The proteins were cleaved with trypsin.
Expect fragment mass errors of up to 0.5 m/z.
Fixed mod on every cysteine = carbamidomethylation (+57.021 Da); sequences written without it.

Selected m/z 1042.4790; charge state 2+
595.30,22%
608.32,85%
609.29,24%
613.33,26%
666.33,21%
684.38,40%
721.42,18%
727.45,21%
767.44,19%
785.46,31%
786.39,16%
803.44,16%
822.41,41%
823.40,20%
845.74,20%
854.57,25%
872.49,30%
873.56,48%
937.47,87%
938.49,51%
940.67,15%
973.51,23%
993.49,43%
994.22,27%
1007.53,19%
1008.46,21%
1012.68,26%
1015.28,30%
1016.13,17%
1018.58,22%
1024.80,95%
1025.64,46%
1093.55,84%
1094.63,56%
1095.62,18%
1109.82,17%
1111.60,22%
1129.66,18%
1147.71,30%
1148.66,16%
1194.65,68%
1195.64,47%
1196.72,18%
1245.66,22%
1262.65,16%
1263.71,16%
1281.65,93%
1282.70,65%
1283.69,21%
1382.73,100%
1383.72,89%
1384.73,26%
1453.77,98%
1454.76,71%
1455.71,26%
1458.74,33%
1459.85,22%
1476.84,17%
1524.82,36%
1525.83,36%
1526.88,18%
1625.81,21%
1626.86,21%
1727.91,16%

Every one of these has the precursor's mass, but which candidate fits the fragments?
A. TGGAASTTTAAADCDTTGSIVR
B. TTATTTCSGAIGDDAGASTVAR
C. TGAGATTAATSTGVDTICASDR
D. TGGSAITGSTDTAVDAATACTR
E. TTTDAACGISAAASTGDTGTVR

(C)
b and y ion matches: 2 for A, 0 for B, 16 for C, 2 for D and 1 for E.

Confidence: 99%
What each peak is:
y5	608.32
y6	721.42
y7	822.41
y8	937.47
y10	1093.55
y11	1194.65
y12	1281.65
y13	1382.73
y14	1453.77
y14(2+)	727.45
y15	1524.82
y16	1625.81
b10	803.44
b14	1147.71
b15	1262.65
b17	1476.84
y9-18	1018.58
b8-18	613.33
b9-18	684.38
b10-18	785.46
b11-18	872.49
b12-18	973.51
b14-18	1129.66
y5 isotope	609.29
b10-18 isotope	786.39
y7 isotope	823.40
y8 isotope	938.49
y10 isotope	1094.63
b14 isotope	1148.66
y11 isotope	1195.64
y12 isotope	1282.70
y13 isotope	1383.72
y14 isotope	1454.76
y15 isotope	1525.83
y16 isotope	1626.86